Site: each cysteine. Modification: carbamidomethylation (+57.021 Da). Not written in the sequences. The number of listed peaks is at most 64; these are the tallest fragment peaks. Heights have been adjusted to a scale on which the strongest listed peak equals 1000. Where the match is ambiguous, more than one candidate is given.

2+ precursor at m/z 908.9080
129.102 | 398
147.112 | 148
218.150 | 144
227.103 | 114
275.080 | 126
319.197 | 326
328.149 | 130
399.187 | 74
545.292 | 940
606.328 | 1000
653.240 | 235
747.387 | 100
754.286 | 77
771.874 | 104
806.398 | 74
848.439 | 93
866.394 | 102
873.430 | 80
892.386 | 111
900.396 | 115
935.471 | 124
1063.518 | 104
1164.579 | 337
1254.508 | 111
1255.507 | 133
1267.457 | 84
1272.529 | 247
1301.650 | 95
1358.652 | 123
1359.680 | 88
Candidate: CNPSGHTQSTTTPETAK
Match probability: 0.99
Formula: C72H117N23O30S
Theoretical neutral mass: 1815.8057 Da
Cleavages seen: 12 of 16
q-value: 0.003
Precursor neutral mass: 1815.801 Da
Peptide ends: one end was not made by the enzyme
What each peak is:
129.102 | 398 [y1-18]
147.112 | 148 [y1]
218.150 | 144 [y2]
227.103 | 114 [PE internal]
275.080 | 126 [b2]
319.197 | 326 [y3]
328.149 | 130 [TPE internal]
399.187 | 74 [PETA internal]
545.292 | 940 [y5]
606.328 | 1000 [unknown]
653.240 | 235 [b6]
747.387 | 100 [y7]
754.286 | 77 [b7]
771.874 | 104 [y15^2+]
806.398 | 74 [unknown]
848.439 | 93 [y8]
866.394 | 102 [unknown]
873.430 | 80 [unknown]
892.386 | 111 [unknown]
900.396 | 115 [parent-17^2+]
935.471 | 124 [y9]
1063.518 | 104 [y10]
1164.579 | 337 [y11]
1254.508 | 111 [b12-18]
1255.507 | 133 [b12-17]
1267.457 | 84 [unknown]
1272.529 | 247 [b12]
1301.650 | 95 [y12]
1358.652 | 123 [y13]
1359.680 | 88 [unknown]

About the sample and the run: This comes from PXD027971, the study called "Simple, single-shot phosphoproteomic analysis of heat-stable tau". Organisms in this study: Macaca mulatta and Rattus norvegicus. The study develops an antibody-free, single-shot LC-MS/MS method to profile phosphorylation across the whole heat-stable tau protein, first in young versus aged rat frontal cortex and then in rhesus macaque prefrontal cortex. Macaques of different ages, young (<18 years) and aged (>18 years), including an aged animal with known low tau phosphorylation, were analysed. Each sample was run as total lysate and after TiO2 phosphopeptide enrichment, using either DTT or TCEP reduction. The sample: material: dorsolateral prefrontal cortex; time: 19.5 years of age; age group: aged, low tau phosphorylation; extract: heat-stable fraction, total lysate (unenriched). The proteins had been digested by trypsin. Instrument | Q Exactive.